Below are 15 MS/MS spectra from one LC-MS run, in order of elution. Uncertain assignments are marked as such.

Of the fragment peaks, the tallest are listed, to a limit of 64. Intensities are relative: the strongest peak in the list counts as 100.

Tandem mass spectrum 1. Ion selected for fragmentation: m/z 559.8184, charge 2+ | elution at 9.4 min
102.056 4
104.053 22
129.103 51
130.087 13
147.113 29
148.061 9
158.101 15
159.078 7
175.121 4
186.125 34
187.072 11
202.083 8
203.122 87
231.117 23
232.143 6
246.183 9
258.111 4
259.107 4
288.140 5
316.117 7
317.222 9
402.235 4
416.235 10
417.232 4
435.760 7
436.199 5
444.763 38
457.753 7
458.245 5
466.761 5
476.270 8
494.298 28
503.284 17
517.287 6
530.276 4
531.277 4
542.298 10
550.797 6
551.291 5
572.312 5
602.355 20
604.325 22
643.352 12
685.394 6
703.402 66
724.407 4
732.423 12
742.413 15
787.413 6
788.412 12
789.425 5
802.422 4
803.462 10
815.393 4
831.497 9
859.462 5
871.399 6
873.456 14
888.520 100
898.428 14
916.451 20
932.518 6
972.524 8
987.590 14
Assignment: MVGKTVGEAVK, firm
Interpreted peaks:
888.520 y9
203.122 a2
703.402 y7
129.103 y1-H2O
444.763 y9^2
186.125 internal GK
147.113 y1
494.298 y10^2
231.117 b2
104.053 immonium M
602.355 y6
503.284 y5
987.590 y10
873.456 b9
130.087 y1-NH3
187.072 internal GE
416.235 b4
831.497 y8
317.222 y3
246.183 y2
972.524 b10
159.078 internal GE-CO
435.760 y9-H2O^2
517.287 b5
685.394 y7-H2O
288.140 b3
102.056 immonium E
802.422 b8
258.111 internal GEA

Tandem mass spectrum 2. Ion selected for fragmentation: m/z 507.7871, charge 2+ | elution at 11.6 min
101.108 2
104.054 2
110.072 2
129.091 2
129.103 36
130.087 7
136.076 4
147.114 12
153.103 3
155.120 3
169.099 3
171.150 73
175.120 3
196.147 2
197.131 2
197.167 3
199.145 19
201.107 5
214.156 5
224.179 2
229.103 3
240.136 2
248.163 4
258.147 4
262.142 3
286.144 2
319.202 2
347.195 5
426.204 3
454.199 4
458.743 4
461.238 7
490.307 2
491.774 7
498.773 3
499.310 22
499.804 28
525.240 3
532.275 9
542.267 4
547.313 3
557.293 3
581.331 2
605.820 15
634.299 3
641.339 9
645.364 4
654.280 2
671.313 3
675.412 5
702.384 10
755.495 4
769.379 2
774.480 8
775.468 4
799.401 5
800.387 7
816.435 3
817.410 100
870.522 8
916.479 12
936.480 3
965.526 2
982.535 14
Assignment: VVNGLANAEK, firm
Interpreted peaks:
171.150 a2
129.103 y1-H2O
199.145 b2
147.114 y1
702.384 y7
532.275 y5
130.087 y1-NH3
461.238 y4
799.401 y8-NH3
347.195 y3
258.147 y2-H2O
645.364 y6
101.108 immonium K

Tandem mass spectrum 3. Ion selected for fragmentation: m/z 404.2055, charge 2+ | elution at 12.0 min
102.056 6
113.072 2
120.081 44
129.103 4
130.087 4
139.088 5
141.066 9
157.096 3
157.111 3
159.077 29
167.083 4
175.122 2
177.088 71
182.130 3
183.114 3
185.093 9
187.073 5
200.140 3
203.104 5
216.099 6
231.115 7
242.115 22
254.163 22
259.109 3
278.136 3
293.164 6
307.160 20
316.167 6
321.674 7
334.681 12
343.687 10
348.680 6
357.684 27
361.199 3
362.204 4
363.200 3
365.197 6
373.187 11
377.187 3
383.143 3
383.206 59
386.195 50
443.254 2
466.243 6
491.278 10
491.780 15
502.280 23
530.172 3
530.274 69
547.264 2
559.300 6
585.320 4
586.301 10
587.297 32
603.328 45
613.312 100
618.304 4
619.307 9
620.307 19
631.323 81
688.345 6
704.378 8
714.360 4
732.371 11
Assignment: RPEFTTG, good
Interpreted peaks:
613.312 b5-H2O
631.323 b5
177.088 y2
530.274 b4
383.206 b3
603.328 a5
120.081 immonium F
159.077 y2-H2O
357.684 b6-H2O^2
502.280 a4
254.163 b2
307.160 b5-H2O^2
732.371 b6
185.093 internal TT-H2O
704.378 a6
102.056 immonium E
365.197 b3-H2O
316.167 b5^2
203.104 internal TT
714.360 b6-H2O
278.136 y3

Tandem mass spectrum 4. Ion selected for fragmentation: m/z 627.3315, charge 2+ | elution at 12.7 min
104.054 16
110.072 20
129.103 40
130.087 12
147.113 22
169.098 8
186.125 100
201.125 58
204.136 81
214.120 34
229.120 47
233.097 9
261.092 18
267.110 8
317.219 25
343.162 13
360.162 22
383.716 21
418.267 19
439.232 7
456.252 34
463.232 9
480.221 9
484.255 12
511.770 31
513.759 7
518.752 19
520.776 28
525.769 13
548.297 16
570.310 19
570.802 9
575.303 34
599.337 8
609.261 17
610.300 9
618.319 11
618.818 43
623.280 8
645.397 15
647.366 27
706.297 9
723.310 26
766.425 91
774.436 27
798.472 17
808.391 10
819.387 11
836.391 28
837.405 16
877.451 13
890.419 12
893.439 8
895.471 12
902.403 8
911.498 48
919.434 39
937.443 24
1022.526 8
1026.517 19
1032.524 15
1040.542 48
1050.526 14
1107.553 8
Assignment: NVEHENITIGK, firm
Interpreted peaks:
186.125 a2
204.136 y2
201.125 internal VE-CO
1040.542 y9
911.498 y8
229.120 internal VE
618.818 precursor-NH3^2
129.103 y1-H2O
919.434 b8-H2O
214.120 b2
456.252 y8^2
511.770 y9-H2O^2
520.776 y9^2
836.391 b7
774.436 y7
723.310 b6
317.219 y3
937.443 b8
147.113 y1
110.072 immonium H
570.310 y10^2
418.267 y4
609.261 b5
645.397 y6
1032.524 b9-H2O
1050.526 b9
343.162 b3
525.769 b9^2
130.087 y1-NH3
618.319 precursor-H2O^2
480.221 b4
1022.526 y9-H2O
267.110 internal EH
1107.553 b10

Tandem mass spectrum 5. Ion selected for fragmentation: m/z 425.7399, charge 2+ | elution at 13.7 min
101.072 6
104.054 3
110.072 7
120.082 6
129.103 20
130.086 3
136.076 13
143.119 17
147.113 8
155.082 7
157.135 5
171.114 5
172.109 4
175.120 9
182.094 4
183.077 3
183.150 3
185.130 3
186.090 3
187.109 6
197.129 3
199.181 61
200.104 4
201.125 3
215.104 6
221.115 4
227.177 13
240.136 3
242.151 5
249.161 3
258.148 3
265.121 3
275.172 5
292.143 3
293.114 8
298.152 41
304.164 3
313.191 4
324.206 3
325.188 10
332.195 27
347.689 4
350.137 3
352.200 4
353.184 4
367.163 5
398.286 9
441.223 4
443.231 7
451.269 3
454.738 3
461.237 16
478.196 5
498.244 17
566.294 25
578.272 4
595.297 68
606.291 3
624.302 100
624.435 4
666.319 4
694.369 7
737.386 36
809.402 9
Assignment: LLYEGQK, firm
Interpreted peaks:
624.302 y5
199.181 a2
737.386 y6
332.195 y3
129.103 y1-H2O
461.237 y4
136.076 immonium Y
227.177 b2
147.113 y1
293.114 internal YE
443.231 y4-H2O
101.072 immonium Q
275.172 y2
478.196 internal YEGQ
350.137 internal YEG
186.090 internal GQ
130.086 y1-NH3
258.148 y2-NH3
265.121 internal YE-CO
606.291 y5-H2O

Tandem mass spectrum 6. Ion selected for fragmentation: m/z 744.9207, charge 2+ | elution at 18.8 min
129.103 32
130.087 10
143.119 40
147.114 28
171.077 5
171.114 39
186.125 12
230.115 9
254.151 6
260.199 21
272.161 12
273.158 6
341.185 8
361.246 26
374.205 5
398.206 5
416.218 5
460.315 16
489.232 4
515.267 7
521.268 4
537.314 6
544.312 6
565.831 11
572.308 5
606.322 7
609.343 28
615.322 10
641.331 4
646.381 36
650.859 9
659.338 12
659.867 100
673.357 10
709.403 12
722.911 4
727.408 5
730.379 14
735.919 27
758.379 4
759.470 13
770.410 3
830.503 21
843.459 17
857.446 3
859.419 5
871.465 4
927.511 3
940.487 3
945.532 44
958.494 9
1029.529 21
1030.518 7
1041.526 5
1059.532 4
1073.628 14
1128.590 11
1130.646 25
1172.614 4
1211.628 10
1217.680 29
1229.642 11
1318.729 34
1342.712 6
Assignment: AVTSGKDAIGEVTLK, firm
Interpreted peaks:
659.867 y13^2
945.532 y9
143.119 a2
171.114 b2
646.381 y6
1318.729 y13
129.103 y1-H2O
1217.680 y12
147.114 y1
609.343 y12^2
735.919 precursor-H2O^2
361.246 y3
1130.646 y11
830.503 y8
1029.529 b11
260.199 y2
843.459 b9
460.315 y4
730.379 b8
1073.628 y10
759.470 y7
186.125 internal GK
709.403 y14^2
659.338 b7
272.161 b3
1128.590 b12
565.831 y11^2
1229.642 b13
130.087 y1-NH3
615.322 b13^2
1211.628 b13-H2O
650.859 y13-H2O^2
341.185 b4-H2O
515.267 b11^2
606.322 b13-H2O^2
544.312 b6
273.158 internal SGK
254.151 b3-H2O
537.314 y10^2
398.206 b5-H2O
374.205 internal TSGK
416.218 b5
641.331 b7-H2O
927.511 y9-H2O

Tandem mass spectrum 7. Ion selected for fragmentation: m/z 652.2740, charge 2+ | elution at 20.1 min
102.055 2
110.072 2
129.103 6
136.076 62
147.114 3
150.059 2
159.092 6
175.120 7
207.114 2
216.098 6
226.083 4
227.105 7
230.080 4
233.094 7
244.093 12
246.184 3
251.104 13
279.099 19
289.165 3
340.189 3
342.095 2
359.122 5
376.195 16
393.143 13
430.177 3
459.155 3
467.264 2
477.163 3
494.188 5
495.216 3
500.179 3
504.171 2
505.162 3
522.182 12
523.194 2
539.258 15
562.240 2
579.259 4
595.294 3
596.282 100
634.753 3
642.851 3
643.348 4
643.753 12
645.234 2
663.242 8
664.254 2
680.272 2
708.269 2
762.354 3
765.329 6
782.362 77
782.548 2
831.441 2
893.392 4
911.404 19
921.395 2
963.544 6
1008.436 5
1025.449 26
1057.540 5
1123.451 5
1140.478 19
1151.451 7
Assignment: YDNEWGYSNR, firm
Interpreted peaks:
596.282 y5
782.362 y6
136.076 immonium Y
1025.449 y8
1140.478 y9
911.404 y7
279.099 b2
376.195 y3
539.258 y4
251.104 a2
393.143 b3
244.093 internal NE
522.182 b4
175.120 y1
765.329 y6-NH3
216.098 internal NE-CO
159.092 immonium W
1123.451 y9-NH3
494.188 a4
359.122 internal DNE
579.259 y5-NH3
226.083 internal NE-H2O
230.080 internal DN
893.392 y7-H2O
505.162 b4-NH3
289.165 y2
430.177 internal NEW
708.269 b5
680.272 a5
102.055 immonium E
504.171 b4-H2O

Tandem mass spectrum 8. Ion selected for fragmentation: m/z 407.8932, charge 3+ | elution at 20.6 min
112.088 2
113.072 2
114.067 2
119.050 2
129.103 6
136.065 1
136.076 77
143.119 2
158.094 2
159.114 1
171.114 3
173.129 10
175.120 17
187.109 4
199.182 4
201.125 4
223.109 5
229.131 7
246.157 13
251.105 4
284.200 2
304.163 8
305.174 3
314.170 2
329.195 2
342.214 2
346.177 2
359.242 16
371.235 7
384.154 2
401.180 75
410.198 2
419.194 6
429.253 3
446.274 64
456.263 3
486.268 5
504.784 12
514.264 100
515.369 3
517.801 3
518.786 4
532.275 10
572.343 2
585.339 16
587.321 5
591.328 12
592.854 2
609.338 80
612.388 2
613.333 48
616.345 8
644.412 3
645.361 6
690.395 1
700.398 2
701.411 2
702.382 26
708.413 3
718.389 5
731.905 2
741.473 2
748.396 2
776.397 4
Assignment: REDLVYSIAR, firm
Interpreted peaks:
514.264 b4
609.338 y5
136.076 immonium Y
401.180 b3
446.274 y4
613.333 b5
175.120 y1
585.339 a5
359.242 y3
246.157 y2
591.328 y5-H2O
173.129 internal SI-CO
229.131 y2-NH3
486.268 a4
223.109 internal YS-CO
776.397 b6
251.105 internal YS
201.125 internal SI
305.174 y5^2
708.413 y6
342.214 y3-NH3
384.154 b3-NH3
112.088 immonium R-NH3
158.094 y1-NH3
690.395 y6-H2O

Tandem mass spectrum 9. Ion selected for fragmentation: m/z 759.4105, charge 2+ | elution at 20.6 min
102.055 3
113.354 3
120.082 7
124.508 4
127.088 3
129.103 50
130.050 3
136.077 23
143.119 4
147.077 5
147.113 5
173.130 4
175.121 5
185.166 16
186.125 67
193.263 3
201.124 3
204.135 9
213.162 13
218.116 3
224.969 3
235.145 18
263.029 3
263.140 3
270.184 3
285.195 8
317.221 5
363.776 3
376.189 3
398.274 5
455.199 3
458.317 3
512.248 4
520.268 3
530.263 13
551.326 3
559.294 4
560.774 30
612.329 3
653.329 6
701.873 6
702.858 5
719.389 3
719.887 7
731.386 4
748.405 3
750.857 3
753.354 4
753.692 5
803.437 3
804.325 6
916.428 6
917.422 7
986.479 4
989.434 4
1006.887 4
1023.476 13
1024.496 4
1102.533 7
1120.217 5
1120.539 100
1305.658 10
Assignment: IVGKPPMEDAYLGK, firm
Interpreted peaks:
1120.539 y10
186.125 y2-H2O
129.103 y1-H2O
560.774 y10^2
136.077 immonium Y
185.166 a2
213.162 b2
1023.476 y9
1305.658 y12
204.135 y2
285.195 internal VGK
1102.533 y10-H2O
653.329 y12^2
147.113 y1
702.858 y13^2
317.221 y3
398.274 b4
512.248 y9^2
270.184 b3
455.199 y8-NH3^2
551.326 y5
102.055 immonium E

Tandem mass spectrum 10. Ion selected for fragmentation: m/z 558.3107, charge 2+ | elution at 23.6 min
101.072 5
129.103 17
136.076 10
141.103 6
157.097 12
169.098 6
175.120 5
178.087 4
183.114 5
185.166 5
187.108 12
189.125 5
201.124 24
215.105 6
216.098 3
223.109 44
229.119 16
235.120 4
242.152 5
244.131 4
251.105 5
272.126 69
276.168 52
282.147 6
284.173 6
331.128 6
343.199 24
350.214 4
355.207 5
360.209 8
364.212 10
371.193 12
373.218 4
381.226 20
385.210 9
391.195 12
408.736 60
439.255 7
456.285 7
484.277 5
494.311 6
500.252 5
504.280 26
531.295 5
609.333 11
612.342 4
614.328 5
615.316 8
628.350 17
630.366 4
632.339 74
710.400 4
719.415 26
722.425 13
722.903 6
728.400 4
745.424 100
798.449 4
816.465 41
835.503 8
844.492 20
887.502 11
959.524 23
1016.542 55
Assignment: VGDVLQIDTR, firm
Interpreted peaks:
745.424 y6
632.339 y5
272.126 b3
1016.542 y9
276.168 y2
504.280 y4
343.199 a4
201.124 internal ID-CO
959.524 y8
844.492 y7
129.103 a2
229.119 internal ID
157.097 b2
391.195 y3
371.193 b4
187.108 internal DV-CO
364.212 y6-H2O^2
385.210 internal GDVL
615.316 y5-NH3
456.285 a5
215.105 internal DV
484.277 b5
242.152 internal LQ
614.328 y5-H2O
175.120 y1
101.072 immonium Q
612.342 b6
244.131 a3
728.400 y6-NH3
373.218 y6^2

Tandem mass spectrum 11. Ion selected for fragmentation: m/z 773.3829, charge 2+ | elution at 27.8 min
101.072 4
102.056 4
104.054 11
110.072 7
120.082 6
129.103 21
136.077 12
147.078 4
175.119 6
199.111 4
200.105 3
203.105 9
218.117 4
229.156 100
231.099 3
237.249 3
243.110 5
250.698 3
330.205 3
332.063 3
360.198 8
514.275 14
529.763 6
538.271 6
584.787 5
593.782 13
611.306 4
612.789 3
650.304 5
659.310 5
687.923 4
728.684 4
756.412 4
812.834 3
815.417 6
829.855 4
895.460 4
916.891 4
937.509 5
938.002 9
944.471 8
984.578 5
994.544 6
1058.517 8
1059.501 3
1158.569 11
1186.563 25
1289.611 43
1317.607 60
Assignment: SGGGVRPGFEGGQMPL, good
Interpreted peaks:
229.156 y2
1317.607 b14
1289.611 a14
1186.563 b13
514.275 b6
593.782 b13^2
104.054 immonium M
1158.569 a13
944.471 b10
360.198 y3
1058.517 b12
815.417 b9
120.082 immonium F
529.763 b12^2
584.787 b13-H2O^2
659.310 b14^2
650.304 b14-H2O^2
243.110 internal GGQ
102.056 immonium E
101.072 immonium Q

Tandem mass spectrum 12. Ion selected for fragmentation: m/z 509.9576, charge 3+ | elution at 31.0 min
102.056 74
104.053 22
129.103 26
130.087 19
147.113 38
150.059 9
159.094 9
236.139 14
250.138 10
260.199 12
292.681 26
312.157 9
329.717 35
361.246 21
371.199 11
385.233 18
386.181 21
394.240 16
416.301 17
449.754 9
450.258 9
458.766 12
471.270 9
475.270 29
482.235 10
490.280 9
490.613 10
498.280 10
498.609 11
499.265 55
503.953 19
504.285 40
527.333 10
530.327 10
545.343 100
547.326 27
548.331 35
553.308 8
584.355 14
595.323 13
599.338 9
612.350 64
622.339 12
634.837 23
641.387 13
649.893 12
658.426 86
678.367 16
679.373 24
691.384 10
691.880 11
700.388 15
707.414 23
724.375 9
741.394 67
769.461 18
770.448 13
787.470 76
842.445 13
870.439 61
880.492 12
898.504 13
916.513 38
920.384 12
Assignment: GVDVQIEGNTVRIK, fair
Interpreted peaks:
787.470 y7
102.056 immonium E
741.394 b7
612.350 b6
504.285 precursor-NH3^3
916.513 y8
147.113 y1
129.103 a2
634.837 b12^2
130.087 y1-NH3
503.953 precursor-H2O^3
385.233 y7-H2O^2
769.461 y7-H2O
416.301 y3
394.240 y7^2
595.323 b6-NH3
770.448 y7-NH3
898.504 y8-H2O
260.199 y2
458.766 y8^2
691.880 b13^2+i
371.199 b4
482.235 b5-NH3
691.384 b13^2
471.270 internal NTVR
450.258 y8-NH3^2
449.754 y8-H2O^2

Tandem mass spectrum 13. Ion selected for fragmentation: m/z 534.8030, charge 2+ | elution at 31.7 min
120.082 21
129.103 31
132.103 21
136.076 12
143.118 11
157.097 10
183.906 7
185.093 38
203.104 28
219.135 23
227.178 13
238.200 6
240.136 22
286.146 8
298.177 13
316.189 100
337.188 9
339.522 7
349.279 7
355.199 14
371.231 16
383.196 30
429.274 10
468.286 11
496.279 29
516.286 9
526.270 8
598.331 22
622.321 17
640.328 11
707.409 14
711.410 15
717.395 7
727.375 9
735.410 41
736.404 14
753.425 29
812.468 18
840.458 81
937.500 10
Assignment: EKPDGLLPSL, firm
Interpreted peaks:
316.189 y3
735.410 b7-H2O
185.093 internal PS
383.196 internal PDGL
753.425 b7
496.279 internal PDGLL
219.135 y2
240.136 b2-H2O
132.103 y1
622.321 b6-H2O
355.199 b3
298.177 y3-H2O
227.178 internal LL
640.328 b6
937.500 b9
157.097 internal PS-CO
429.274 y4
337.188 b3-H2O

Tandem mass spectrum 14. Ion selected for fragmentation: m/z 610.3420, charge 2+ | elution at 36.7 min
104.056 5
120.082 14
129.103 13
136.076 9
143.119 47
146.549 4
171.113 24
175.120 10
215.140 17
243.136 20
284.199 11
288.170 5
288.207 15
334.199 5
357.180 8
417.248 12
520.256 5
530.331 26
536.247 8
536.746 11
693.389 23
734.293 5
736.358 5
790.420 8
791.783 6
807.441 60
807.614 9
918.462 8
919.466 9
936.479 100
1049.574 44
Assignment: GIIENYLELR, firm
Interpreted peaks:
936.479 y7
807.441 y6
143.119 a2
1049.574 y8
530.331 y4
171.113 b2
693.389 y5
243.136 internal IE
215.140 internal IE-CO
288.207 y2
417.248 y3
284.199 b3
175.120 y1
919.466 y7-NH3
136.076 immonium Y
918.462 y7-H2O
357.180 internal IEN
790.420 y6-NH3

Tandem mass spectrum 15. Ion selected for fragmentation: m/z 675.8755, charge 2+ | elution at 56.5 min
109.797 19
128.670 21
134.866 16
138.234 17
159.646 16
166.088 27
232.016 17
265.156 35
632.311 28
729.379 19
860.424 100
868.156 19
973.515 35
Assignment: LM(+15.99)GNSLLDIIVF, good
Interpreted peaks:
860.424 b8
973.515 b9
265.156 y2
632.311 b6
166.088 y1

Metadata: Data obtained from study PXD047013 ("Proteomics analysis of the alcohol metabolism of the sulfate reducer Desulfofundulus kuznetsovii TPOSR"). The sample is from Desulfofundulus sp. TPOSR. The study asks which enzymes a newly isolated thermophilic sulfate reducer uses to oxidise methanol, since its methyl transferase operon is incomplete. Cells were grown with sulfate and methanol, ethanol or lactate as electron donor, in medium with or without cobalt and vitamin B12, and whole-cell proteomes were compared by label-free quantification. The sample: strain: TPOSR (DSM 110707); genome: GCF_011393055.1; material: cells; time: mid-exponential phase. Digested with trypsin. Acquired on Orbitrap Exploris 480 with HCD.